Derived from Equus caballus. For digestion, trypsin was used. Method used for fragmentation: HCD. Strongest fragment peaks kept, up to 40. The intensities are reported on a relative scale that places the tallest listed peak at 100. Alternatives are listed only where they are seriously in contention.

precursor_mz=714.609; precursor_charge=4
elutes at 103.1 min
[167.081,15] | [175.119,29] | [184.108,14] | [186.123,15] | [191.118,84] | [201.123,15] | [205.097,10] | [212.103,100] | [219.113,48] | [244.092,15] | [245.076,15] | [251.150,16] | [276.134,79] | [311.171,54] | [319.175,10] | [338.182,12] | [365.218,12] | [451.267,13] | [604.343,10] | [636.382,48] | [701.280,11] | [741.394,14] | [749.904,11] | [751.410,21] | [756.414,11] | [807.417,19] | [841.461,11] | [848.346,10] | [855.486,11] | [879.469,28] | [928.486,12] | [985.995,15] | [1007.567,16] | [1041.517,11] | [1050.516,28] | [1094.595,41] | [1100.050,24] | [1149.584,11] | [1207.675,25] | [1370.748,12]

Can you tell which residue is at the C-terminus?
R = arginine.

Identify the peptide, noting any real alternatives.
AFGAPNVVEDEIDQYLSKQDGKIYR
Chance of being right: 99%
Lower-ranked matches: none

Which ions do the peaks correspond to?
y1+ at 175.119, int. PN-CO at 184.108, int. GK at 186.123, a2+ at 191.118, int. LS at 201.123, int. FG at 205.097, int. PN at 212.103, b2+ at 219.113, int. DQ at 244.092, int. ED at 245.076, b3+ at 276.134, int. PNV at 311.171, y2+ at 338.182, y3+ at 451.267, y10++ at 604.343, y5+ at 636.382, y12-NH3++ at 741.394, y12++ at 749.904, y6+ at 751.410, y13++ at 807.417, y7+ at 879.469, y15++ at 928.486, y16++ at 985.995, y8+ at 1007.567, y17-H2O++ at 1041.517, y17++ at 1050.516, y9+ at 1094.595, y18++ at 1100.050, y19++ at 1149.584, y10+ at 1207.675, y11+ at 1370.748

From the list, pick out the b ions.
b2 and b3.

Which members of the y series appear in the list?
y1, y2, y3, y5, y6, y7, y8, y9, y10, y11, y12, y13, y15, y16, y17, y18 and y19.